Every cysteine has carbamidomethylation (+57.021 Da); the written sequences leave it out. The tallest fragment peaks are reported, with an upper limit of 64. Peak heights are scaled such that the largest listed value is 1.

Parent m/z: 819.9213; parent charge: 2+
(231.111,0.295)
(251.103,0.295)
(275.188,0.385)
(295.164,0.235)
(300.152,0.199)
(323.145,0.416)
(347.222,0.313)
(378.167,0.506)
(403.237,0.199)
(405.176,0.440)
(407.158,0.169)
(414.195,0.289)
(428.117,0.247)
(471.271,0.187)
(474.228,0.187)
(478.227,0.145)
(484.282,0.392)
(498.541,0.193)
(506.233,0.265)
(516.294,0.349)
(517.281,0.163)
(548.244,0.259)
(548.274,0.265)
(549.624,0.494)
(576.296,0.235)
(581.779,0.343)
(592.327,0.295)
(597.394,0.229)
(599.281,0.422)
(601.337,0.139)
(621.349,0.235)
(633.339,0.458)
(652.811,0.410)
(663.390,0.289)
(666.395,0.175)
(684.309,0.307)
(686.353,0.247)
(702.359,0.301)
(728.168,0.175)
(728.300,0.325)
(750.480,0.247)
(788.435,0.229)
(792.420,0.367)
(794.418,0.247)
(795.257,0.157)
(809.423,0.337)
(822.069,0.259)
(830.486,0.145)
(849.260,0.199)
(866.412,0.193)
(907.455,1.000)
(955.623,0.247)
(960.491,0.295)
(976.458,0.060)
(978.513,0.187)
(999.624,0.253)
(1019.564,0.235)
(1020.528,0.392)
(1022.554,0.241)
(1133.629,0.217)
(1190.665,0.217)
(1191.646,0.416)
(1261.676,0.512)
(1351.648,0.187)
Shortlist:
1) DYVAGLIDEFVELR (99%)
PTMs: none
Formula: C75H115N17O24
Calculated mass: 1637.8301 Da
Mass error: -1.2 ppm
Bond coverage: 8 of 13
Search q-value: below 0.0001
Protein: Acetyl-coenzyme A carboxylase carboxyl transferase subunit alpha (accA, B8H2N7)
Position in protein: 75-88
Organism: Caulobacter vibrioides
Measured neutral mass: 1637.828 Da
Explained peaks:
- 907.455: y(7)
- 1261.676: y(11)
- 378.167: b(3)
- 1020.528: y(8)
- 792.420: y(6)
- 251.103: a(2)
- 663.390: y(5)
- 506.233: b(5)
- 1133.629: y(9)
- 1190.665: y(10)
- 1351.648: b(12)
- 976.458: b(9)

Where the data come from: This sample is of Caulobacter vibrioides NA1000 origin. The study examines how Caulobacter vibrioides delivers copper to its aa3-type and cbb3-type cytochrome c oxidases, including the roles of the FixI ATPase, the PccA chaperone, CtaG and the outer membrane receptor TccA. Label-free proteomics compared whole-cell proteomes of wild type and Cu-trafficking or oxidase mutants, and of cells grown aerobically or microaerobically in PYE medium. Recorded for this sample: strain: NA1000; material: whole cells. The proteins underwent trypsin digestion. Note that the instrument was timsTOF Pro.